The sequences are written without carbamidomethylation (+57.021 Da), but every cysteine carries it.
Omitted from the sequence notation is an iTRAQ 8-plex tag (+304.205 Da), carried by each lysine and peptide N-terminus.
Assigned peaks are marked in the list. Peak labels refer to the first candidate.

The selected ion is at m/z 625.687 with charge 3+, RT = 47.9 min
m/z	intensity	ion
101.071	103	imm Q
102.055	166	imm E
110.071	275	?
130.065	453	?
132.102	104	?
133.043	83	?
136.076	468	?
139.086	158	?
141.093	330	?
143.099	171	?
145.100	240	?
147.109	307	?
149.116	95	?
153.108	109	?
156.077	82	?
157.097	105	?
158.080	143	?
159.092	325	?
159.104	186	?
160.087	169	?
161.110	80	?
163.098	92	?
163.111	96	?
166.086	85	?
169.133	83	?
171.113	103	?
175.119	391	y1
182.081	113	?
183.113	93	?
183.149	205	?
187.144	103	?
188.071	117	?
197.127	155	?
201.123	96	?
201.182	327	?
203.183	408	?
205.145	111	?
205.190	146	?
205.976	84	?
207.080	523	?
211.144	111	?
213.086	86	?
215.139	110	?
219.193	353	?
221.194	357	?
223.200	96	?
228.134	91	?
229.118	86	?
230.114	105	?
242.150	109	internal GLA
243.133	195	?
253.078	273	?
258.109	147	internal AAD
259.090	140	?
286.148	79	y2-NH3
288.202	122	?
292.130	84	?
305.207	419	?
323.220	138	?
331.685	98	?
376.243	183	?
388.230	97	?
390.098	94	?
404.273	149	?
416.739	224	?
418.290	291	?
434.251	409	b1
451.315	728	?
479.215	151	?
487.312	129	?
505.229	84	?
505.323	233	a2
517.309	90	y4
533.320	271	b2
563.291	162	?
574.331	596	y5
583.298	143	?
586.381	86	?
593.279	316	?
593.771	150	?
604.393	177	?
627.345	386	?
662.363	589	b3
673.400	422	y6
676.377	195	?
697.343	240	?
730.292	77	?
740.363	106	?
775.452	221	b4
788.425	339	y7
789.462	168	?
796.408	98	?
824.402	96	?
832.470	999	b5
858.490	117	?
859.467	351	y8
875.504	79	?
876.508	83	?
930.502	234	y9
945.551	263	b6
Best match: EVELGLAADVGTLQR, 99%
Chemical formula: C74[13C]7H139N22[15N]O27; Explained intensity: 29%; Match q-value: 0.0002; Neutral mass: 1874.039 Da; Order not shown by the fragments: T12-Q14

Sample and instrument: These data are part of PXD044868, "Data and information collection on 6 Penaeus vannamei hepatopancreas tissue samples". Sampled organism(s): Penaeus vannamei. Sample details: material: hepatopancreas; treatment: white spot syndrome virus infection; time: 12 h post infection. Enzyme used for proteolysis: trypsin. Instrument of acquisition: Q Exactive HF.